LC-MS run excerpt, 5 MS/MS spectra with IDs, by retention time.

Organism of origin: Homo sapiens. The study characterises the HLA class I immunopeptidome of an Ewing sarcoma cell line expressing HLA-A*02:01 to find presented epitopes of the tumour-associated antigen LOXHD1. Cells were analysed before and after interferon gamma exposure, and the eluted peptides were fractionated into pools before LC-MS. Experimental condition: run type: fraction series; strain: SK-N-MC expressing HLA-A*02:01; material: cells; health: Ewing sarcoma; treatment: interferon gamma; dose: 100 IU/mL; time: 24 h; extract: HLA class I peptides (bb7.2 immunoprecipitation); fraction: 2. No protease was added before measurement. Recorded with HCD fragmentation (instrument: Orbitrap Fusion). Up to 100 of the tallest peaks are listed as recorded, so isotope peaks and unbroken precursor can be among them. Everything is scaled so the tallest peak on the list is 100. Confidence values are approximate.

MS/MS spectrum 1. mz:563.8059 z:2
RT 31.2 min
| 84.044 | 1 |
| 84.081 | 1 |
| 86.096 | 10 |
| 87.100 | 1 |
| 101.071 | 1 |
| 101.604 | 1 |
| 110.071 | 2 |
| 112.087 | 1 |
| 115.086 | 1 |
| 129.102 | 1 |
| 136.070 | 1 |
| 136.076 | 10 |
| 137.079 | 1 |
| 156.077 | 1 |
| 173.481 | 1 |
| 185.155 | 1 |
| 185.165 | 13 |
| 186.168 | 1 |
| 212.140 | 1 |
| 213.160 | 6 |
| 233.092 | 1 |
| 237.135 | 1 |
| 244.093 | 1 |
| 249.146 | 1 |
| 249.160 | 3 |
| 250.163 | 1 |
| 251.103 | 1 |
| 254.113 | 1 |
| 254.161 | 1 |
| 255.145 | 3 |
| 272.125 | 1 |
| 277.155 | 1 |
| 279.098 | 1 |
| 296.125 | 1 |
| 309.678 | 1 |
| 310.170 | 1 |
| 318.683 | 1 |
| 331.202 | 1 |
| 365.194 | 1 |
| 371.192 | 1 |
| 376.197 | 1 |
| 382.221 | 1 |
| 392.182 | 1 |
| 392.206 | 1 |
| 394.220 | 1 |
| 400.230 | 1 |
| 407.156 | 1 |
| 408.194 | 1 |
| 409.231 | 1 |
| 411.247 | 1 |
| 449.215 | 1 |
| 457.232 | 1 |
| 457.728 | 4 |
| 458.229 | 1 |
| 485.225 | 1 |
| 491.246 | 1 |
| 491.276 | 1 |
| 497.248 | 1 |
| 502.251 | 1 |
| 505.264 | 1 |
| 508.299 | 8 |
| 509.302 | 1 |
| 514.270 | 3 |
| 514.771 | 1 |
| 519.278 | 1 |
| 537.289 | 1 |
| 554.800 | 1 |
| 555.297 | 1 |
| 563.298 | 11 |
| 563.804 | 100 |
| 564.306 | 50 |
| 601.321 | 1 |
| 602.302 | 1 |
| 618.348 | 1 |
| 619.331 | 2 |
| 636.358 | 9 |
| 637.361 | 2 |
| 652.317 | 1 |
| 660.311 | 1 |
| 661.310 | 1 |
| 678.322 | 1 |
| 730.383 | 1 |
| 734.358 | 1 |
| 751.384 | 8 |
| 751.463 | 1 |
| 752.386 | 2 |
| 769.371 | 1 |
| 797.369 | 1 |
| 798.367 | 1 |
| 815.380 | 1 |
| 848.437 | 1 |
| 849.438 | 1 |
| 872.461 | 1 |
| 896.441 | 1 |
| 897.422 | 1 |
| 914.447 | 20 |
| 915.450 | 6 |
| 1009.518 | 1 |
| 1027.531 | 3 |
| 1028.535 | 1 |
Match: VLYDQPRHV
Est. probability: 99%
Fragment ions: 84.044 (Imm-Q-NH3), 86.096 (Imm-L/I), 87.100 (Imm-L/I+i), 101.071 (Imm-Q), 110.071 (Imm-H), 112.087 (Imm-R-NH3), 136.076 (Imm-Y), 137.079 (Imm-Y+i), 185.165 (a2), 186.168 (a2+i), 213.160 (b2), 237.135 (y2-H2O), 244.093 (internal DQ), 249.160 (internal LY-CO), 250.163 (internal LY-CO+i), 251.103 (internal YD-CO), 254.161 (internal PR), 255.145 (y2), 277.155 (internal LY), 279.098 (internal YD), 310.170 (y5-NH3^2), 318.683 (y5^2), 376.197 (y6^2), 382.221 (internal QPR), 392.182 (internal LYD), 394.220 (y3-NH3), 407.156 (internal YDQ), 411.247 (y3), 449.215 (y7-NH3^2), 457.728 (y7^2), 458.229 (y7^2+i), 491.246 (b4), 491.276 (y4-NH3), 497.248 (internal DQPR), 505.264 (b8^2), 508.299 (y4), 509.302 (y4+i), 514.270 (y8^2), 514.771 (y8^2+i), 519.278 (internal QPRH), 554.800 (precursor-H2O^2), 555.297 (precursor-H2O^2+i), 563.804 (precursor^2), 564.306 (precursor^2+i), 619.331 (y5-NH3), 636.358 (y5), 637.361 (y5+i), 734.358 (y6-NH3), 751.384 (y6), 752.386 (y6+i), 872.461 (b7), 896.441 (y7-H2O), 897.422 (y7-NH3), 914.447 (y7), 915.450 (y7+i), 1009.518 (b8), 1027.531 (y8), 1028.535 (y8+i)

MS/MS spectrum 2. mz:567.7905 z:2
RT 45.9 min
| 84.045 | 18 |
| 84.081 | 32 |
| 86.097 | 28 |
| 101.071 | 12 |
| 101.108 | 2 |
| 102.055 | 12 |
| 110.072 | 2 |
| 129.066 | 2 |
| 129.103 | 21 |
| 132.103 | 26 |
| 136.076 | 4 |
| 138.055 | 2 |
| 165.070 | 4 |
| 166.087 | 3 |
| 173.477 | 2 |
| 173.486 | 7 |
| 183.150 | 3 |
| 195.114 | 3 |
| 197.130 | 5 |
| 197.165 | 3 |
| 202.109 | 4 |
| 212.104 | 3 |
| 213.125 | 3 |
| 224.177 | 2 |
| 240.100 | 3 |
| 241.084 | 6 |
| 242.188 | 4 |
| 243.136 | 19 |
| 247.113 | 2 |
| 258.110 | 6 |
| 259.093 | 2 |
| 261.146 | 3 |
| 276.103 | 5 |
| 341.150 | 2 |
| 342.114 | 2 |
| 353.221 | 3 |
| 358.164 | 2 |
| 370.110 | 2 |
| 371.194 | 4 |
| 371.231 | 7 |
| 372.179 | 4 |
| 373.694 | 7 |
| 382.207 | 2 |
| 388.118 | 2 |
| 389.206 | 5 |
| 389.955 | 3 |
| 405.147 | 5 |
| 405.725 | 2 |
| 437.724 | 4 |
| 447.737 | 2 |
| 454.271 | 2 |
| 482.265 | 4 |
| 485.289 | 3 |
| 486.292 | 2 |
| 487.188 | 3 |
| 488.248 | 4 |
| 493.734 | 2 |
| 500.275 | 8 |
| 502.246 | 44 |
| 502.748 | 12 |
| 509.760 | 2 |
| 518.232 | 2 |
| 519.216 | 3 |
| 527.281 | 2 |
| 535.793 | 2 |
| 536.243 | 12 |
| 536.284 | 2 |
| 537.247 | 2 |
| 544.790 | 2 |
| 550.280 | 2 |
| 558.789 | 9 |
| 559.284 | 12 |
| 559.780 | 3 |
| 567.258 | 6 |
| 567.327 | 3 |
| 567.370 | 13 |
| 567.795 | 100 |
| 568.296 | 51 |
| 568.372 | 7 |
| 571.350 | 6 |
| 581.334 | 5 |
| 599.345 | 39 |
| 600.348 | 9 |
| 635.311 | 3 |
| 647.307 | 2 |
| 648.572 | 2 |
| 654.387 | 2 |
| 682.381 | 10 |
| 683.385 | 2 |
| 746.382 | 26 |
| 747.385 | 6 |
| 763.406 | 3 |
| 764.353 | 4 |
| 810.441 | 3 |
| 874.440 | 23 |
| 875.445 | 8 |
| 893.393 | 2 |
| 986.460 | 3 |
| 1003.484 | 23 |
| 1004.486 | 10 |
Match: KLEEVM[Oxidation]QEL
Est. probability: 99%
Fragment ions: 84.045 (Imm-E-H2O), 84.081 (Imm-K-NH3), 86.097 (Imm-L/I), 101.071 (Imm-Q), 101.108 (a1), 102.055 (Imm-E), 132.103 (y1), 224.177 (b2-H2O), 240.100 (internal QE-H2O), 241.084 (internal EE-H2O), 242.188 (b2), 243.136 (y2-H2O), 247.113 (internal VM[Oxidation]), 258.110 (internal QE), 259.093 (internal EE), 261.146 (y2), 276.103 (internal M[Oxidation]Q), 353.221 (b3-H2O), 358.164 (internal EEV), 371.194 (y3-H2O), 371.231 (b3), 372.179 (y3-NH3), 373.694 (b6^2), 389.206 (y3), 405.147 (internal M[Oxidation]QE), 437.724 (b7^2), 482.265 (b4-H2O), 493.734 (b8-NH3^2), 500.275 (b4), 502.246 (b8^2), 502.748 (b8^2+i), 518.232 (y4-H2O), 519.216 (y4-NH3), 535.793 (precursor-CH4SO^2), 536.243 (y4), 537.247 (y4+i), 558.789 (precursor-H2O^2), 559.284 (precursor-NH3^2), 567.795 (precursor^2), 568.296 (precursor^2+i), 571.350 (a5), 581.334 (b5-H2O), 599.345 (b5), 600.348 (b5+i), 635.311 (y5), 682.381 (b6-CH4SO), 683.385 (b6-CH4SO+i), 746.382 (b6), 747.385 (b6+i), 764.353 (y6), 810.441 (b7-CH4SO), 874.440 (b7), 875.445 (b7+i), 893.393 (y7), 986.460 (b8-NH3), 1003.484 (b8), 1004.486 (b8+i)

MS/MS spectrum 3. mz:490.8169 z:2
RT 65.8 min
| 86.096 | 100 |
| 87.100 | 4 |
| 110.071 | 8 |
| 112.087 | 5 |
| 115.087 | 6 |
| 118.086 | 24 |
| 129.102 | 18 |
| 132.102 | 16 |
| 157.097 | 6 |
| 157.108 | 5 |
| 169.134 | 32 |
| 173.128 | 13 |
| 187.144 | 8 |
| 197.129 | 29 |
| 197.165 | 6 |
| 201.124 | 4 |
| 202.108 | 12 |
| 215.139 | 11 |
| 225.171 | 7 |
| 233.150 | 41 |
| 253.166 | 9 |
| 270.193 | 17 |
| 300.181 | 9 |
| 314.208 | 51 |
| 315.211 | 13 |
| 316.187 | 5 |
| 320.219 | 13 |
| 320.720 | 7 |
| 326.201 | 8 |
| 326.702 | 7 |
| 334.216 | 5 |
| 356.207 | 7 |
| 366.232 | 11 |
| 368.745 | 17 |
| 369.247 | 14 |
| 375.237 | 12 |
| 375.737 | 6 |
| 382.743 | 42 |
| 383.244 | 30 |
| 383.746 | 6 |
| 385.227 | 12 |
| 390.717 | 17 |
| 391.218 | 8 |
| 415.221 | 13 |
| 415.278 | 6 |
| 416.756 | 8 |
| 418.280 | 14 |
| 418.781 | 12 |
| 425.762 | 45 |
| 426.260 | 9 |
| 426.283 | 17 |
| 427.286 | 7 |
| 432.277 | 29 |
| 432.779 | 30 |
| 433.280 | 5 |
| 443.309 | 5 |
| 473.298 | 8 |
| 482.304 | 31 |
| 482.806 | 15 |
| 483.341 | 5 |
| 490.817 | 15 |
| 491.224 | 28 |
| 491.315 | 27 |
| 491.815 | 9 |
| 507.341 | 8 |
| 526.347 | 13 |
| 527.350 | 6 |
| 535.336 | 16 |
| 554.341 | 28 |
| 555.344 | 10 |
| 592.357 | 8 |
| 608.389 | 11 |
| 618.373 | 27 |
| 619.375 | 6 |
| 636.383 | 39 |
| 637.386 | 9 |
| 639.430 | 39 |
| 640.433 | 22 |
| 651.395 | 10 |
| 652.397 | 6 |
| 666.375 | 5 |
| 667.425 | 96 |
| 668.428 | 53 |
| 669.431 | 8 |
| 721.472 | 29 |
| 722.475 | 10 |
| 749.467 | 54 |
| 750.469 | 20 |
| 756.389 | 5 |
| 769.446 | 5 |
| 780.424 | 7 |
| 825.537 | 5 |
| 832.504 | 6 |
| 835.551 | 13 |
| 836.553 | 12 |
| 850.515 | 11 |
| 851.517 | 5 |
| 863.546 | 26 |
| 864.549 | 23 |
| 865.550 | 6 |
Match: GVLRQIPVV
Est. probability: 99%
Fragment ions: 86.096 (Imm-L/I), 87.100 (Imm-L/I+i), 112.087 (Imm-R-NH3), 118.086 (y1), 129.102 (a2), 157.097 (b2), 314.208 (y3), 315.211 (y3+i), 334.216 (b6^2), 382.743 (b7^2), 383.244 (b7^2+i), 383.746 (b7^2+2i), 426.283 (b4), 427.286 (b4+i), 432.277 (b8^2), 432.779 (b8^2+i), 433.280 (b8^2+2i), 482.304 (precursor-NH3^2), 482.806 (precursor-NH3^2+i), 490.817 (precursor^2), 526.347 (a5), 527.350 (a5+i), 554.341 (b5), 555.344 (b5+i), 639.430 (a6), 640.433 (a6+i), 667.425 (b6), 668.428 (b6+i), 669.431 (b6+2i), 835.551 (a8), 836.553 (a8+i), 863.546 (b8), 864.549 (b8+i), 865.550 (b8+2i)
Another precursor seems to contribute: RLPPATLTL (2+), giving 132.102 (y1), 233.150 (y2), 270.193 (b2), 535.336 (b5), 636.383 (b6), 749.467 (b7), 850.515 (b8)

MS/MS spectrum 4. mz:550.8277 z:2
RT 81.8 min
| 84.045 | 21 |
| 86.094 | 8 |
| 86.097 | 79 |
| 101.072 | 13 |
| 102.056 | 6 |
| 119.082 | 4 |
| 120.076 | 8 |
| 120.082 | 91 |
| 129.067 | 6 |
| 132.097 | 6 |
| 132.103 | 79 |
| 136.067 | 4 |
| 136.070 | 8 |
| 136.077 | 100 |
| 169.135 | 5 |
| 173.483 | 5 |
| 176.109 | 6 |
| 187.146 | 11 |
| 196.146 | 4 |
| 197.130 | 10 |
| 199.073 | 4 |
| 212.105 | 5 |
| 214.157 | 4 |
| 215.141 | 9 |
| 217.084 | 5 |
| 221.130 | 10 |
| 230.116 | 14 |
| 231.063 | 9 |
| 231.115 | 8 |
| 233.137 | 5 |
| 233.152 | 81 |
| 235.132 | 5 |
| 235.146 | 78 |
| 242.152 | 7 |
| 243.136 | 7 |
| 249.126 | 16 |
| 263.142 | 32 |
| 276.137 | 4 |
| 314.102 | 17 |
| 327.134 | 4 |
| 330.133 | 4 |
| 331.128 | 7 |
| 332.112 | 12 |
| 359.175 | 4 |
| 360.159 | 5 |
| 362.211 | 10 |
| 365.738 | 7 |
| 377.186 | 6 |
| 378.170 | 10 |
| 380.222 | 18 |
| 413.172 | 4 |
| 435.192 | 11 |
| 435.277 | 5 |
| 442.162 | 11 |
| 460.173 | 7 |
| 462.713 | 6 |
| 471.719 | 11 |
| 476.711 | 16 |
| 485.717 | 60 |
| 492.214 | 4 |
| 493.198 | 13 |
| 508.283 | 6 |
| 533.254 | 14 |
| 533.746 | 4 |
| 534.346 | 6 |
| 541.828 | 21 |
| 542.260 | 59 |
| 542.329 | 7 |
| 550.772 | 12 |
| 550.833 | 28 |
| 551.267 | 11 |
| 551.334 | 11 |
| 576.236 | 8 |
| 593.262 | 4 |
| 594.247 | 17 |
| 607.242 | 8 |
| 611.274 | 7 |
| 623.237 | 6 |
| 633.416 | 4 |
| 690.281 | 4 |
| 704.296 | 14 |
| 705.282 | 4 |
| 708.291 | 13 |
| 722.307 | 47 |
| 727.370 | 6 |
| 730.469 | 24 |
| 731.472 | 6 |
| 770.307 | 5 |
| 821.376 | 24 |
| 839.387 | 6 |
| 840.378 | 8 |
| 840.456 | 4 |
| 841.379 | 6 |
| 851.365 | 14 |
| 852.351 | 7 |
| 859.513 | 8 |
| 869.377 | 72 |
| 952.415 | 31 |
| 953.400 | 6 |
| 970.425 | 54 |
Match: QLEPVVRFL
Est. probability: 99%
Fragment ions: 84.045 (Imm-E-H2O), 86.097 (Imm-L/I), 101.072 (a1), 102.056 (Imm-E), 120.082 (Imm-F), 132.103 (y1), 214.157 (a2), 242.152 (b2), 365.738 (y6^2), 435.277 (y3), 534.346 (y4), 541.828 (precursor-H2O^2), 542.329 (precursor-H2O^2+i), 550.833 (precursor^2), 551.334 (precursor^2+i), 633.416 (y5), 730.469 (y6), 731.472 (y6+i), 859.513 (y7)

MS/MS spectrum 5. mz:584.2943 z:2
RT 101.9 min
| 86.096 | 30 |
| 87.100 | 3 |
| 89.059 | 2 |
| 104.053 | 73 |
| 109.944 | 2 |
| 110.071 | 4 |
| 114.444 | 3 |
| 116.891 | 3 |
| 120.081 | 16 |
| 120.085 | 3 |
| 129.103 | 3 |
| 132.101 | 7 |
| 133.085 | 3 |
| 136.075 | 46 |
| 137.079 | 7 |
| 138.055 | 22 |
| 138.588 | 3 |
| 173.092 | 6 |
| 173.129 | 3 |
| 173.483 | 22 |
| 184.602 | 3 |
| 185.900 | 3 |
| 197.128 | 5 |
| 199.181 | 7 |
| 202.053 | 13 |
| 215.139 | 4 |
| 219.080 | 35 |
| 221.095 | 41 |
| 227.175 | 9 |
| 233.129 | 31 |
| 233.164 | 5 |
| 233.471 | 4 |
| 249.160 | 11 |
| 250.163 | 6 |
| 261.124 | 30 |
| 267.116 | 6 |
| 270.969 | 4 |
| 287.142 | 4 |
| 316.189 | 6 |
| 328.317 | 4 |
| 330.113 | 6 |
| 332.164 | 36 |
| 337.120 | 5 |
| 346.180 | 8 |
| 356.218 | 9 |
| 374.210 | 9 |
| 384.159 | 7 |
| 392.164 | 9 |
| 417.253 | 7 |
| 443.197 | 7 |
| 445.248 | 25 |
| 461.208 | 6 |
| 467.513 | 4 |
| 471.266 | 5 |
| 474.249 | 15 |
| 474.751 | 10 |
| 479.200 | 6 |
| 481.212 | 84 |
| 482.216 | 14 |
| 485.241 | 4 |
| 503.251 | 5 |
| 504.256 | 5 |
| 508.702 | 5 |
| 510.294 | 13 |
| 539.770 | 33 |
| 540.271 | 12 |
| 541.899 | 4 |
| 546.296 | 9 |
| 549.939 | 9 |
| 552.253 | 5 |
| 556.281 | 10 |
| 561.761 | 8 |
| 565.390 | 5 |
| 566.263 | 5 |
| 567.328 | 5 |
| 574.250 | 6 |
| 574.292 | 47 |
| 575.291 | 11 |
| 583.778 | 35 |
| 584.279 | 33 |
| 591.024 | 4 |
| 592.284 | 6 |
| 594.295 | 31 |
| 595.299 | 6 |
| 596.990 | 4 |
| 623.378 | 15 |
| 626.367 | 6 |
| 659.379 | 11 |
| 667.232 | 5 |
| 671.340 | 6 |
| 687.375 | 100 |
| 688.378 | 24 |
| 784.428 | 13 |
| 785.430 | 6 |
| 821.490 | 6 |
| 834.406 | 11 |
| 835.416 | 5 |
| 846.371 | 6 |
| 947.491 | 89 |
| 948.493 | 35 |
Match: AM[Oxidation]LLEIPYMA
Est. probability: 99%
Fragment ions: 86.096 (Imm-L/I), 87.100 (Imm-L/I+i), 104.053 (Imm-M), 136.075 (Imm-Y), 137.079 (Imm-Y+i), 199.181 (internal LL-CO), 219.080 (b2), 221.095 (y2), 227.175 (internal LL), 233.129 (internal PY-CO), 261.124 (internal PY), 332.164 (b3), 356.218 (internal LLE), 374.210 (internal M[Oxidation]LL), 384.159 (y3), 392.164 (internal PYM), 417.253 (a4), 445.248 (b4), 481.212 (y4), 482.216 (y4+i), 503.251 (internal M[Oxidation]LLE), 510.294 (b5-CH4SO), 546.296 (a5), 556.281 (b5-H2O), 574.292 (b5), 575.291 (b5+i), 594.295 (y5), 595.299 (y5+i), 623.378 (b6-CH4SO), 659.379 (a6), 687.375 (b6), 688.378 (b6+i), 784.428 (b7), 785.430 (b7+i), 947.491 (b8), 948.493 (b8+i)